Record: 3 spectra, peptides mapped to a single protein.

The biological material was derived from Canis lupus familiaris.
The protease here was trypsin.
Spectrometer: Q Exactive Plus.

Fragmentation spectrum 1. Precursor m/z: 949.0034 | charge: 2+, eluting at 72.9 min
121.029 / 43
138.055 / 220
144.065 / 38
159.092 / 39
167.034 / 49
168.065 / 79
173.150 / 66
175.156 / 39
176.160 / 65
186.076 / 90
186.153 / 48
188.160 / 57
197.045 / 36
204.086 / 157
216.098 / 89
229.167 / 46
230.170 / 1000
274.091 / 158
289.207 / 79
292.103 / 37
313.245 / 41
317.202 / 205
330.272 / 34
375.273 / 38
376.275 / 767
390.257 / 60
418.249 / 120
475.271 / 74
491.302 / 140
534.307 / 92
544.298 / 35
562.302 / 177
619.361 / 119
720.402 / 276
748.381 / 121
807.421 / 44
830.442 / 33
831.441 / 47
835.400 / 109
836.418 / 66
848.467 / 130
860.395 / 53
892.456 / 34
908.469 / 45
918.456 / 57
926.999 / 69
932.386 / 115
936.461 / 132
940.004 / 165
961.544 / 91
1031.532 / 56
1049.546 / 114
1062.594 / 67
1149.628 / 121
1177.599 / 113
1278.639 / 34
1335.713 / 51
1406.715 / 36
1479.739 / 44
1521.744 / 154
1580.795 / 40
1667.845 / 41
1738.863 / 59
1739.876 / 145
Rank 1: (tmt)-STGSWSTLQTQDK(tmt) (99%)
Fragment assignments: 159.092 (W immonium); 230.170 (whole tag); 289.207 (a1); 317.202 (b1); 376.275 (y1); 390.257 (a2); 418.249 (b2); 475.271 (b3); 491.302 (y2); 534.307 (a4); 544.298 (b4-H2O); 562.302 (b4); 619.361 (y3); 720.402 (y4); 748.381 (b5); 831.441 (y5-NH3); 848.467 (y5); 908.469 (a7); 918.456 (b7-H2O); 936.461 (b7); 940.004 (precursor-H2O++); 961.544 (y6); 1031.532 (b8-H2O); 1049.546 (b8); 1062.594 (y7); 1149.628 (y8); 1177.599 (b9); 1278.639 (b10); 1335.713 (y9); 1406.715 (b11); 1521.744 (b12); 1580.795 (y12)

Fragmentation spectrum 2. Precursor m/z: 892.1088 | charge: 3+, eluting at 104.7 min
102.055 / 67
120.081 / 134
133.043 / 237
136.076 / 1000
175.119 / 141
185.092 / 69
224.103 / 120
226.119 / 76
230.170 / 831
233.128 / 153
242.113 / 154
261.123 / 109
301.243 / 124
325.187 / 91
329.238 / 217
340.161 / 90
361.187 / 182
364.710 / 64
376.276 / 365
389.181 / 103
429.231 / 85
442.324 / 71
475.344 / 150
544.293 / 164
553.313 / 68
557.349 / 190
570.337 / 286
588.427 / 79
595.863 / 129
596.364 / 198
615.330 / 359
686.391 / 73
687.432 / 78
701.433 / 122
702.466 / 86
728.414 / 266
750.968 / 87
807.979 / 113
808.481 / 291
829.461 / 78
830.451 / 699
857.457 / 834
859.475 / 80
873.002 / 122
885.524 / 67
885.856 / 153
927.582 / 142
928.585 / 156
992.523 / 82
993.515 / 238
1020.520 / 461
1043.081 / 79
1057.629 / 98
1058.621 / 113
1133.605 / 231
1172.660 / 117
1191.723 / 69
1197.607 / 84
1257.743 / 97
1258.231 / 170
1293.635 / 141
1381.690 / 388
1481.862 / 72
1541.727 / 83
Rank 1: (tmt)-EGQALEYLC(cam)PSGFYPYPVQAR (99%)
Fragment assignments: 102.055 (E immonium); 120.081 (F immonium); 133.043 (C(cam) immonium); 136.076 (Y immonium); 175.119 (y1); 185.092 (int(PS)); 224.103 (int(PSG-H2O)); 230.170 (whole tag); 233.128 (int(YP-CO)); 242.113 (int(PSG)); 261.123 (int(YP)); 325.187 (int(PVQ)); 389.181 (int(PSGF)); 544.293 (b3); 553.313 (y5-NH3); 570.337 (y5); 615.330 (b4); 728.414 (b5); 829.461 (a6); 830.451 (y7); 857.457 (b6); 992.523 (a7); 993.515 (y8); 1020.520 (b7); 1133.605 (b8); 1197.607 (y10); 1293.635 (b9); 1381.690 (y12); 1541.727 (y13)
Looks chimeric with: (tmt)-VLDEFK(tmt)PLVDEPQNLVK(tmt) (3+), giving 376.276 (y1); 442.324 (b2); 475.344 (y2); 557.349 (b3); 588.427 (y3); 686.391 (b4); 927.582 (y6)

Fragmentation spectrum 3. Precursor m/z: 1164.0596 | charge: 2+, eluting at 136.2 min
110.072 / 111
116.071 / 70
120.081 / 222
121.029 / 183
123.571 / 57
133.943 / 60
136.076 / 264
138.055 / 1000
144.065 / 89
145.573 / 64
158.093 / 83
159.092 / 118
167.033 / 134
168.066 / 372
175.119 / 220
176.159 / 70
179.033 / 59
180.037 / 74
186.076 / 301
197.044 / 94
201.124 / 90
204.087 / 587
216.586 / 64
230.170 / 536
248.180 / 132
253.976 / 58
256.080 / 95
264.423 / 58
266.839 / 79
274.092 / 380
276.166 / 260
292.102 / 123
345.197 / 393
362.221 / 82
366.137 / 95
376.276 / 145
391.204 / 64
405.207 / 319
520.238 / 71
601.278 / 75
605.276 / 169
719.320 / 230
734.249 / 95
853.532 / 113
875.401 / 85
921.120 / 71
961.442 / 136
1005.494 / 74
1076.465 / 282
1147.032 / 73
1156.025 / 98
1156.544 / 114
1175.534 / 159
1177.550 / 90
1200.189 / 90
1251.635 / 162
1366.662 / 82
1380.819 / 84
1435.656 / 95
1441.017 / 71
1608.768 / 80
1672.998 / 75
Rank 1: (tmt)-DMENLEDVFIQMLDETR (99%)
Fragment assignments: 120.081 (F immonium); 158.093 (y1-NH3); 175.119 (y1); 230.170 (whole tag); 276.166 (y2); 345.197 (b1); 405.207 (y3); 520.238 (y4); 605.276 (b3); 719.320 (b4); 875.401 (y7-NH3); 961.442 (b6); 1005.494 (y8); 1076.465 (b7); 1175.534 (b8); 1251.635 (y10); 1366.662 (y11); 1608.768 (y13)

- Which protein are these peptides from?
  Complement factor B (CFB, A0A8C0RS56).

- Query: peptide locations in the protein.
  EGQALEYLCPSGFYPYPVQAR (84-104), STGSWSTLQTQDK (108-120), DMENLEDVFIQMLDETR (487-503).

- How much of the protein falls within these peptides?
  51 of 797 residues; coverage 6%.